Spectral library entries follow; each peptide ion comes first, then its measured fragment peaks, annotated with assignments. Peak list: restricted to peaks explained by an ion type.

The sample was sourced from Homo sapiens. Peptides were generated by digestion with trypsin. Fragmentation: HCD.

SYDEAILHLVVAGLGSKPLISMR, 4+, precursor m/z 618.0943
BEGIN PEAKS
102.055/161 <imm E>;
110.071/854 <imm H>;
136.075/2013 <imm Y>;
173.127/611 <IS-28 internal>;
175.118/535 <y1>;
183.149/115 <PL-28 internal>;
185.164/251 <LV-28 internal>;
201.086/134 <EA internal>;
201.122/246 <IS internal>;
211.144/155 <PL internal>;
213.158/148 <LV internal>;
216.133/535 <SK internal>;
217.081/257 <DE-28 internal>;
223.107/10000 <a2>;
228.132/205 <VAG internal>;
242.149/119 <AGL internal>;
245.075/1169 <DE internal>;
251.101/1115 <b2>;
251.150/760 <LH internal>;
255.145/142 <GSK-18 internal>;
273.155/190 <GSK internal>;
279.097/249 <YD internal>;
314.167/129 <EAI internal>;
316.112/1493 <DEA internal>;
358.706/450 <y6^2+>;
364.231/212 <ILH internal>;
366.128/221 <b3>;
393.189/204 <y3>;
422.754/130 <y7^2+>;
429.196/580 <DEAI internal>;
494.780/231 <y9^2+>;
506.271/163 <y4>;
559.993/638 <y16^3+>;
579.832/508 <y11^2+>;
597.690/578 <y17^3+>;
615.349/594 <y12^2+>;
635.382/178 <y18^3+>;
659.069/457 <y19^3+>;
664.891/803 <y13^2+>;
702.079/244 <y20^3+>;
702.412/458 <y20^3+ 13C>;
714.415/673 <y14^2+>;
716.408/3689 <y6>;
740.424/1324 <y21^3+>;
770.962/956 <y15^2+>;
794.768/132 <y22^3+>;
839.492/880 <y16^2+>;
839.996/997 <y16^2+ 13C>;
844.498/188 <y7>;
896.027/641 <y17^2+>;
931.527/149 <y8>;
988.561/833 <y9>;
1158.644/398 <y11>;
1328.749/236 <y13>
END PEAKS
Match confidence: very high

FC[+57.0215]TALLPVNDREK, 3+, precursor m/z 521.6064
BEGIN PEAKS
102.055/698 <imm E>;
120.081/10000 <imm F>;
129.102/4040 <y1-18>;
130.086/1404 <y1-17>;
133.043/508 <imm C(cam)>;
147.113/2765 <y1>;
258.144/4901 <y2-18>;
268.166/307 <TAL-18 internal>;
276.155/6591 <y2>;
280.111/430 <a2>;
286.176/2567 <TAL internal>;
308.106/913 <b2>;
333.123/605 <C[+57.0215]TA internal>;
429.226/3281 <y7^2+>;
432.254/847 <y3>;
446.204/543 <C[+57.0215]TAL internal>;
462.178/316 <b4-18>;
480.189/344 <b4>;
485.771/706 <y8^2+>;
547.286/406 <y4>;
628.353/327 <y11^2+>;
661.322/1811 <y5>;
760.393/1075 <y6>;
839.433/443 <y7-18>;
840.419/481 <y7-17>;
857.445/7184 <y7>;
970.532/814 <y8>
END PEAKS
Match confidence: very high